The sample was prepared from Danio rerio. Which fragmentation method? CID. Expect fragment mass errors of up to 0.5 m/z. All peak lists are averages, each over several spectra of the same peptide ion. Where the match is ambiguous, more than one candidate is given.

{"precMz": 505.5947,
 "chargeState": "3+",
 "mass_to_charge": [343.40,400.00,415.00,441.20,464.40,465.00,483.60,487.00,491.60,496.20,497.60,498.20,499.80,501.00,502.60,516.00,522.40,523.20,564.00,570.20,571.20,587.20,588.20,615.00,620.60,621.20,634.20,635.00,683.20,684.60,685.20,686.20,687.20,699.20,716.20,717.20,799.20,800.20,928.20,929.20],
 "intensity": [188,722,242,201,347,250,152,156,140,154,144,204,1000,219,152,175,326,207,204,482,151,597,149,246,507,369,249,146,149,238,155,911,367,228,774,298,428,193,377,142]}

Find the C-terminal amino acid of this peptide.
Lysine (K).

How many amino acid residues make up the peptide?
A total of 13 residues.

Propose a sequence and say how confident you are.
IEDEQALEAQLQK (prob. 0.99)

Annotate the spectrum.
343.40 = b6^2 | 400.00 = b7^2 | 415.00 = y7^2 | 464.40 = b8^2 | 487.00 = b4 | 564.00 = b10^2 | 570.20 = y5-NH3 or y10-H2O^2 | 587.20 = y5 | 588.20 = y5 13C | 615.00 = b5 | 620.60 = b11^2 | 684.60 = b12^2 | 686.20 = b6 | 687.20 = b6 13C | 699.20 = y6-NH3 | 716.20 = y6 | 717.20 = y6 13C | 799.20 = b7 | 800.20 = b7 13C | 928.20 = b8 | 929.20 = b8 13C

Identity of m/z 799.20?
The m/z 799.20 peak is b7, meaning the first 7 residues (IEDEQAL), charge 1+.

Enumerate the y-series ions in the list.
y5, y6 and y7.

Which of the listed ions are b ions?
b4, b5, b6, b7, b8, b10, b11 and b12.